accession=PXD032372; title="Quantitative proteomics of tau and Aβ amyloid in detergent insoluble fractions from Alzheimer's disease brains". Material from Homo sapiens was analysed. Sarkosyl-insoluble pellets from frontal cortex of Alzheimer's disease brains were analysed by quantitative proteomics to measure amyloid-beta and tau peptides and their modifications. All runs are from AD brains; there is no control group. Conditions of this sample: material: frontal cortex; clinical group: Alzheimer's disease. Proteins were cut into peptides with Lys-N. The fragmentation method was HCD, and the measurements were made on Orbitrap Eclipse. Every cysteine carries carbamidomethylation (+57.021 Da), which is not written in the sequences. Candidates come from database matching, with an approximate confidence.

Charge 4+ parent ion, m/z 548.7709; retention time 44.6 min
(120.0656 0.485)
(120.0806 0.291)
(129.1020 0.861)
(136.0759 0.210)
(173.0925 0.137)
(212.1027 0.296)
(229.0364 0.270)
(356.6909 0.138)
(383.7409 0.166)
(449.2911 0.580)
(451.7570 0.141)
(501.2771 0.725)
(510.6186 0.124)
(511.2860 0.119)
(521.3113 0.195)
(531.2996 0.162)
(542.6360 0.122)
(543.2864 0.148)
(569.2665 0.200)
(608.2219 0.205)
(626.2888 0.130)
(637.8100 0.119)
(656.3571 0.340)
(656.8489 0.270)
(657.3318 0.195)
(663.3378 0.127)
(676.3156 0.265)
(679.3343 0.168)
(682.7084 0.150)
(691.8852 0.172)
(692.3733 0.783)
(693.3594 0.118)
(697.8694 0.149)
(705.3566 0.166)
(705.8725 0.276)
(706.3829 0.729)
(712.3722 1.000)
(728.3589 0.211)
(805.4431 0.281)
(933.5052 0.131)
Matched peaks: y1 +T = 120.07, y7 = 679.33, y11++ = 569.27, y13++ +DV = 676.32, b7 = 728.36, imm. F = 120.08
Top hit: KAQEAEALDVSFSHASSSART
Probability: 0.90
Modified residues: none | Elemental formula: C91H146N28O35 | Precursor error: +1.8 ppm | Bonds covered: 5 of 20 | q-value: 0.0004 | From protein: Protein piccolo (PCLO, Q9Y6V0) | Residues: 4317-4337 | Species: Homo sapiens | Measured neutral mass: 2191.054 Da | Stretches of unproven order: K1-A7, D9-V10, S11-H14, A15-R20